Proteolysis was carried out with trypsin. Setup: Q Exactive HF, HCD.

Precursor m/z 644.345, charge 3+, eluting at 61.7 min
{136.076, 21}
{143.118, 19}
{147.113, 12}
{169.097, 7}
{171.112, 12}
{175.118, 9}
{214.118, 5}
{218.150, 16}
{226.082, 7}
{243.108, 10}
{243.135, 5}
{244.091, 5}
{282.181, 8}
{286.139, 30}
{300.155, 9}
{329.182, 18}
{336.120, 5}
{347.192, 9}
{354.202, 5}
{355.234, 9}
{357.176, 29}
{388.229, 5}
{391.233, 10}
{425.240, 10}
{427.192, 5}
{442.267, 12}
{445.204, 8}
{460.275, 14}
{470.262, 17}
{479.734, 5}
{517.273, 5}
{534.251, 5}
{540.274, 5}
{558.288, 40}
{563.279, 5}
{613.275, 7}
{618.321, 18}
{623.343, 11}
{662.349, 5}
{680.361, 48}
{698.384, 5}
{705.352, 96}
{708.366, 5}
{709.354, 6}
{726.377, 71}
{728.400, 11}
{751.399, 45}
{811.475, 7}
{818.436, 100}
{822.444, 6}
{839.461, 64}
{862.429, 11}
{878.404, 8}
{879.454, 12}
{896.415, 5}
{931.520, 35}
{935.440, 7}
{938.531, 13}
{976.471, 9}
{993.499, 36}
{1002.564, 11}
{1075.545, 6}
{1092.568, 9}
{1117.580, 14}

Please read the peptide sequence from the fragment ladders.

Precursor record: m/z 644.345 | charge 3+ | neutral mass 1930.013 Da.

Reading from the C-terminal end, the y series starts at water plus a proton (19.018):
y1 147.113: +128.095 = K
y2 218.150: +71.037 = A
y3 347.192: +129.042 = E
y4 460.275: +113.083 = L/I
y5 623.343: +163.068 = Y
y6 680.361: +57.018 = G
y7 751.399: +71.038 = A
y8 879.454: +128.055 = Q
y9 993.499: +114.045 = N
y10 1092.568: +99.069 = V
How far from the last y ion to MH+? 838.45 = a gap, not read here

b ions read from the N-terminal end; the starting point is a proton (1.007):
b? 445.204: +444.197 = a gap, not read here
b? 558.288: +113.084 = L/I
b? 726.377: +168.089 = a mass that would fit A + P
b? 839.461: +113.084 = L/I
b? 938.531: +99.070 = V

Reading, N- to C-terminus: [444.197 Da]L[168.089 Da]LVNQAGYLEAK (unresolved stretches are given as masses). Read L as L or I.

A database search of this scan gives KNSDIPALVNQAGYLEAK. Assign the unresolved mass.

KNSD weighs 444.197, for the gap of 444.197.
PA weighs 168.090, for the gap of 168.089.
Peptide mass: 1930.016 Da (calculated).

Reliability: 99%
Ions assigned: {"726.377": "b7", "839.461": "b8", "680.361": "y6", "751.399": "y7", "558.288": "b5", "993.499": "y9", "136.076": "immonium Y", "329.182": "y3-H2O", "218.150": "y2", "460.275": "y4", "938.531": "b9", "147.113": "y1", "442.267": "y4-H2O", "879.454": "y8", "862.429": "y8-NH3", "623.343": "y5", "243.108": "internal-NQ", "347.192": "y3", "976.471": "y9-NH3", "1092.568": "y10", "282.181": "internal-IPA", "445.204": "b4", "169.097": "internal-PA", "709.354": "b7-NH3", "1075.545": "y10-NH3", "214.118": "internal-VN", "243.135": "internal-LE", "698.384": "a7", "662.349": "y6-H2O", "708.366": "b7-H2O", "427.192": "b4-H2O", "540.274": "b5-H2O"}